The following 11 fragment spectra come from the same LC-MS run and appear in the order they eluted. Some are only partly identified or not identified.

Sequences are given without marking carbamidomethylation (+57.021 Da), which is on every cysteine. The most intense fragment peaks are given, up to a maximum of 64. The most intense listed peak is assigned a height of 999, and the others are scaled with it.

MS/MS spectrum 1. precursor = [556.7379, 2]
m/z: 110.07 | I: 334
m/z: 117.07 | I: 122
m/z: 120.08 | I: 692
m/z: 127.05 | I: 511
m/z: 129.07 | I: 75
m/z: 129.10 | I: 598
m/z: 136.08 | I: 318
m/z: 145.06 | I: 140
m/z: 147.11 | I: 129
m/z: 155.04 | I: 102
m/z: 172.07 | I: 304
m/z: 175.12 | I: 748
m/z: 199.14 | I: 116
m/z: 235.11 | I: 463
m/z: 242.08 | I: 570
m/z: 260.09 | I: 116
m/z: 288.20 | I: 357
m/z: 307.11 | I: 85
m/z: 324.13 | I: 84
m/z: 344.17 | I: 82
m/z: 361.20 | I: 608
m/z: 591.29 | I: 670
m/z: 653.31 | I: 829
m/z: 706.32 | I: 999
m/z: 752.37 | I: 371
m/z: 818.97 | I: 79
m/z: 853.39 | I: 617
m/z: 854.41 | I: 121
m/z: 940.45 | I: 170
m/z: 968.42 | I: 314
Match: GSDFDCE[+14.0157]LR, probability 0.90
Matched intensity: 55% | Bond coverage: 6 of 8 | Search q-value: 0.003 | Protein: Heterogeneous nuclear ribonucleoprotein K (HNRNPK, P61978) | Neutral mass: 1111.461 Da
Fragment matches:
117.07: a2
120.08: immonium F
127.05: b2-18
145.06: b2
175.12: y1
242.08: b3-18
260.09: b3
288.20: y2
591.29: y4
706.32: y5
853.39: y6
968.42: y7

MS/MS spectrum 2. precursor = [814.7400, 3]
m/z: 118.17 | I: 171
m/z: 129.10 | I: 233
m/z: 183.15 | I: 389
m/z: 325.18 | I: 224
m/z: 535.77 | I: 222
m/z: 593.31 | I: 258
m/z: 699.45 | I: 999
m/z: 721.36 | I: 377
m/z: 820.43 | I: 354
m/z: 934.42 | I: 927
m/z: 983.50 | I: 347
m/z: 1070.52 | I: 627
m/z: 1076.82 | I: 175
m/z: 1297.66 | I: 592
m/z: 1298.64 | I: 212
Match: EVDRM[+15.9949]VSTPIGGLSYVQGCTKK as its M+1 isotope, probability 0.90
Matched intensity: 64% | Bond coverage: 7 of 21 | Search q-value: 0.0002 | Protein: Medium-chain acyl-CoA ligase ACSF2, mitochondrial (ACSF2, Q96CM8) | Neutral mass: 2441.198 Da (M+1 peak)
Fragment matches:
129.10: y1-18
535.77: y9^2+
593.31: y5
721.36: y6
820.43: y7
934.42: b8
983.50: y8
1070.52: y9
1297.66: y12

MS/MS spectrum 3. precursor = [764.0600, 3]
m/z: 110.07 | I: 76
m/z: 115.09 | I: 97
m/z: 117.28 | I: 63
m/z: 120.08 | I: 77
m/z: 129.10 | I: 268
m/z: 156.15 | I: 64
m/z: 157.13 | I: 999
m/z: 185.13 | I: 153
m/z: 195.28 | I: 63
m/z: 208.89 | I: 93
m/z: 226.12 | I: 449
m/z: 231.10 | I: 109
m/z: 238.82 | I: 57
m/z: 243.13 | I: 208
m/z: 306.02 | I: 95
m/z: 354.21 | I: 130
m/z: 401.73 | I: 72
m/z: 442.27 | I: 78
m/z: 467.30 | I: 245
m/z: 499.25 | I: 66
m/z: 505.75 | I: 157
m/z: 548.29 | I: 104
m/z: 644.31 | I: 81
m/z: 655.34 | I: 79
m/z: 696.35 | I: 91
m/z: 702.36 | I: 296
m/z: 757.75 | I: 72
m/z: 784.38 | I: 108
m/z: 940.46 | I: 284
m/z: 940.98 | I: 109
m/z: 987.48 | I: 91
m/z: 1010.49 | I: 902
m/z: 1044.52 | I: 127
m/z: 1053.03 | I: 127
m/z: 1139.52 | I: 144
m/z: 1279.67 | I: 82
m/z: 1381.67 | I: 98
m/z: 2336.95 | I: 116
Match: ALPQKIQELEEPEERHTEL as its M+1 isotope, probability 0.90
Matched intensity: 74% | Bond coverage: 8 of 18 | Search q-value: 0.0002 | Protein: Cocaine esterase (CES2, O00748) | Neutral mass: 2289.158 Da (M+1 peak)
Fragment matches:
110.07: immonium H
157.13: a2
185.13: b2
226.12: int PQ
231.10: int TE
243.13: y2-18
354.21: int PQK
467.30: int LPQK
499.25: y4
505.75: y8^2+
655.34: y5
702.36: y17^3+
784.38: y6
940.46: y15^2+
1010.49: y8
1044.52: y17-17^2+
1053.03: y17^2+
1139.52: y9
1279.67: b11
1381.67: y11

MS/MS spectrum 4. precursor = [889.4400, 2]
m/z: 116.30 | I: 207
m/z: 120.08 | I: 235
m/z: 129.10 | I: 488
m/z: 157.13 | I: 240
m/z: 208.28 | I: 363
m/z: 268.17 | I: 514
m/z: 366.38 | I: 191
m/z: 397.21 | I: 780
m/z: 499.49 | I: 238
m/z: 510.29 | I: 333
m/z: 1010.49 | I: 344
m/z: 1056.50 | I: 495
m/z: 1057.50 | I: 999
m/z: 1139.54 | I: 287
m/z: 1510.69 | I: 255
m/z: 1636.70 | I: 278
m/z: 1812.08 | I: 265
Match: [+26.0157]-IQELEEPEERHTEL, probability 0.40
Neutral mass: 1776.865 Da
Fragment matches:
268.17: b2
397.21: b3
510.29: b4
1010.49: y8
1139.54: y9
1510.69: y12

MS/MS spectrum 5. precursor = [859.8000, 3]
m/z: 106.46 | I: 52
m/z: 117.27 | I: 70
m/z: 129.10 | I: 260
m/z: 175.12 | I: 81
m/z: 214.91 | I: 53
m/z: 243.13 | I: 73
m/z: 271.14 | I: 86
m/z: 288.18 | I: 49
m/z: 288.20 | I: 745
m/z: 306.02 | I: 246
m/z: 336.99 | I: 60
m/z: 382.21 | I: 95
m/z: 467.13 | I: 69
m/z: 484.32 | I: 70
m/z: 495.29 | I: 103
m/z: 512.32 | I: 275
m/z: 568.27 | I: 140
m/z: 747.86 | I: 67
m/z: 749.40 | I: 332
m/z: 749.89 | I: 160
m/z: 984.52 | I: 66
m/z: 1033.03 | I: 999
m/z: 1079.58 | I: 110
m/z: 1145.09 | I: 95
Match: KGVNLPGAQVDLPGLSEQDVRDLR as its M+1 isotope, probability 0.60
Neutral mass: 2576.378 Da (M+1 peak)
Fragment matches:
175.12: y1
271.14: int GVN
288.20: y2
382.21: b4-17
484.32: a5
495.29: b5-17
512.32: b5
568.27: int PGAQVD
749.40: y13^2+
984.52: y18^2+
1033.03: y19^2+
1079.58: b11
1145.09: b22^2+

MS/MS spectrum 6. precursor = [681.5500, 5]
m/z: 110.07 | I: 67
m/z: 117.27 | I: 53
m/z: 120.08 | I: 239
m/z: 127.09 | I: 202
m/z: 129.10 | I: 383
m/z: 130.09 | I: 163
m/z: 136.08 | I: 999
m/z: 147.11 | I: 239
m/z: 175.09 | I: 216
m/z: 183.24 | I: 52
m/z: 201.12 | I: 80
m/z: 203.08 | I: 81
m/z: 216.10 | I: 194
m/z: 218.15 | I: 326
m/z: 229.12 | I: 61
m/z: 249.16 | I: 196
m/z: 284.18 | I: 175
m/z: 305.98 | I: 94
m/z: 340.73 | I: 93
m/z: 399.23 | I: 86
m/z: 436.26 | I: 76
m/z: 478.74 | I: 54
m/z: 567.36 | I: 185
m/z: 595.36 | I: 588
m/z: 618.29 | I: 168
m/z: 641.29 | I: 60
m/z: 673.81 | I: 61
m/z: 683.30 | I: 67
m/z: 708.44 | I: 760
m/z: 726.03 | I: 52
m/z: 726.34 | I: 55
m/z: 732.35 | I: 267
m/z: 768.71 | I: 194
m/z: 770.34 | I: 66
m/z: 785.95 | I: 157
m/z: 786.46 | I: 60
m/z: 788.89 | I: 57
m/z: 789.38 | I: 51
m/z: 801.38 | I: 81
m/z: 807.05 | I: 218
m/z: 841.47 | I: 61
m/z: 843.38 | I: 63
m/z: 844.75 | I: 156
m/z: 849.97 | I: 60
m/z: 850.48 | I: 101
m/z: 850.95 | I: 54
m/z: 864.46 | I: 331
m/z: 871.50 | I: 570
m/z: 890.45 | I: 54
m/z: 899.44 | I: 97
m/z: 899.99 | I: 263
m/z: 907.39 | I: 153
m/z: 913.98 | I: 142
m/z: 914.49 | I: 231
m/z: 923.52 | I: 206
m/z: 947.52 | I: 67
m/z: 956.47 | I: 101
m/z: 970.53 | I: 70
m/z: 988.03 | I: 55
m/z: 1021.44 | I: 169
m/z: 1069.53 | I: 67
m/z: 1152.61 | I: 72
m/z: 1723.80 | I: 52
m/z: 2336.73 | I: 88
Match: LERPVIYIDQTRENVLVETLNHEMYEAK as its M+1 isotope, probability 0.80
Neutral mass: 3402.714 Da (M+1 peak)
Fragment matches:
110.07: immonium H
129.10: y1-18
130.09: y1-17
136.08: immonium Y
147.11: y1
201.12: y2-17
218.15: y2
229.12: int ID
399.23: b3
436.26: b7^2+
567.36: a5
595.36: b5
618.29: y10^2+
641.29: y5
673.81: y11-18^2+
708.44: b6
726.03: y18^3+
732.35: y12^2+
768.71: y19^3+
770.34: y6
788.89: y13^2+
807.05: y20^3+
844.75: y21^3+
864.46: b14^2+
871.50: b7
907.39: y7
913.98: b15^2+
970.53: b16^2+
1021.44: y8

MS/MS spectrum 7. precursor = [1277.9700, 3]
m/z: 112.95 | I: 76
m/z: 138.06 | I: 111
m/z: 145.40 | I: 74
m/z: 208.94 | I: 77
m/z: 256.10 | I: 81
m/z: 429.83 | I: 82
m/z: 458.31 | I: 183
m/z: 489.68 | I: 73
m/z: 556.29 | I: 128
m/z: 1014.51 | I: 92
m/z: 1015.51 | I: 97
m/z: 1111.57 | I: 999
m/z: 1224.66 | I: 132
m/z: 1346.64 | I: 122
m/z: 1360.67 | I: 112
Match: YFSLPSVVFARGIFCHYLEEGAQCPAPLSYVPR as its M+1 isotope, probability 0.60
Neutral mass: 3830.888 Da (M+1 peak)
Fragment matches:
1014.51: b17-17^2+
1111.57: b10
1360.67: y23^2+

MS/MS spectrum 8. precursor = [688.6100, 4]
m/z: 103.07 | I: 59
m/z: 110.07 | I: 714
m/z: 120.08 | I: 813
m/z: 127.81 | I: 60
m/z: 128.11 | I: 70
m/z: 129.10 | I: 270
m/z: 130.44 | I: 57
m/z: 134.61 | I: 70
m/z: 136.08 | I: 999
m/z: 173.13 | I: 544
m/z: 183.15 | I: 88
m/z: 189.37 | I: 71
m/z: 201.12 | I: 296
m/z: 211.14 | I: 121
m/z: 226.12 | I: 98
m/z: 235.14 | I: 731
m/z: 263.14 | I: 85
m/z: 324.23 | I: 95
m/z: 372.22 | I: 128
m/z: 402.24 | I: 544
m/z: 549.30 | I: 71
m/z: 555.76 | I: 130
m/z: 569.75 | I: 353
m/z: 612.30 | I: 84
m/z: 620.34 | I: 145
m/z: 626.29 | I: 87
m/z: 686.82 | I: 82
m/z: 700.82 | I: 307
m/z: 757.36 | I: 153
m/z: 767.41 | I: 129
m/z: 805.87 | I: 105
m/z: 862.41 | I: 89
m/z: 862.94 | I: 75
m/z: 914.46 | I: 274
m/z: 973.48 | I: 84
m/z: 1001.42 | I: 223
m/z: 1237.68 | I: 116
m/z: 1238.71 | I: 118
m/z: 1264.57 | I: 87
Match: YVSMPREEAAEHIPLLFFAFPSAK as its M+1 isotope, probability 0.90
Matched intensity: 70% | Bond coverage: 9 of 23 | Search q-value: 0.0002 | Protein: All-trans-retinol 13,14-reductase (RETSAT, Q6NUM9) | Neutral mass: 2750.411 Da (M+1 peak)
Fragment matches:
110.07: immonium H
120.08: immonium F
129.10: y1-18
136.08: immonium Y
183.15: int IP-28
201.12: y2-17
211.14: int IP
235.14: a2
263.14: b2
324.23: int IPL
402.24: y4
549.30: y5
620.34: y6
700.82: b12^2+
757.36: b13^2+
767.41: y7
862.41: b15^2+
914.46: y8
1237.68: y11

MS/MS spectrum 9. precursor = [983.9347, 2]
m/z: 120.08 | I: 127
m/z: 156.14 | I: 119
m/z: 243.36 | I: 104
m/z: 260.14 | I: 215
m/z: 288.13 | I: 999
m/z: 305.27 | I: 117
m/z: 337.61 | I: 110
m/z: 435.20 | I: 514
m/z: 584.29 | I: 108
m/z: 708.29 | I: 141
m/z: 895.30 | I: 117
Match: [+26.0157]-FNFASDVLDHWADM[+15.9949]EK, probability 0.30; alternatively [+26.0157]-FNFASDVLDHW[+15.9949]ADMEK, probability 0.05
The doubt is over which residue is modified.
Neutral mass: 1965.855 Da
Fragment matches, taking the likeliest candidate:
120.08: immonium F
260.14: a2
288.13: b2
435.20: b3
708.29: b6

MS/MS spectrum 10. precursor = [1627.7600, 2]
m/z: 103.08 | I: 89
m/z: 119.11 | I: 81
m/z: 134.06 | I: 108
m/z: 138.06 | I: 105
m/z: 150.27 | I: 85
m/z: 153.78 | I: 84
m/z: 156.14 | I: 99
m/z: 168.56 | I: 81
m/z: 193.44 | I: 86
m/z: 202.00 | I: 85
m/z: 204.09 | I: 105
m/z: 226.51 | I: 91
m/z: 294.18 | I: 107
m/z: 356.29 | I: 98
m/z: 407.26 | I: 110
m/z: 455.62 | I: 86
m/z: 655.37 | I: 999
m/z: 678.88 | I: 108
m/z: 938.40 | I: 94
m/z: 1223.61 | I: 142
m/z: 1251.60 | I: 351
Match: TWRSEYDSLLPDVYEWPESASSPPVITE as its M+1 isotope, probability 0.60
Neutral mass: 3253.505 Da (M+1 peak)
Fragment matches:
294.18: int PPV
407.26: int PPVI
655.37: y6
938.40: b7
1223.61: a10
1251.60: b10

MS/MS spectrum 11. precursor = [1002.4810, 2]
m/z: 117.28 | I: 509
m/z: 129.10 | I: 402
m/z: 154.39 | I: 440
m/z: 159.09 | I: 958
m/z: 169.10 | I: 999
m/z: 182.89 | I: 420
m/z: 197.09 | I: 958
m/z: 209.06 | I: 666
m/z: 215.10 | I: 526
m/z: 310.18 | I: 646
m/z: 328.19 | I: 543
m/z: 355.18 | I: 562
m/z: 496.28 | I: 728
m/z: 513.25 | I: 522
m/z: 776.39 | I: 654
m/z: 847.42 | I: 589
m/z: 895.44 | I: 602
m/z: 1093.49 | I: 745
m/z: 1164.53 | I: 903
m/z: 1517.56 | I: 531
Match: [+26.0157]-TSLPAWSAAMDAGLEAMQK, probability 0.40
Neutral mass: 2002.947 Da
Fragment matches:
129.10: y1-18
159.09: immonium W
169.10: int PA
197.09: b2-18
215.10: b2
310.18: b3-18
328.19: b3
355.18: int PAW
496.28: b5
513.25: int PAWSA
776.39: y7
847.42: y8
895.44: y17^2+
1093.49: y10
1164.53: y11

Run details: Organism of origin: Homo sapiens. The digest was prepared with trypsin. Spectrometer: Q Exactive HF.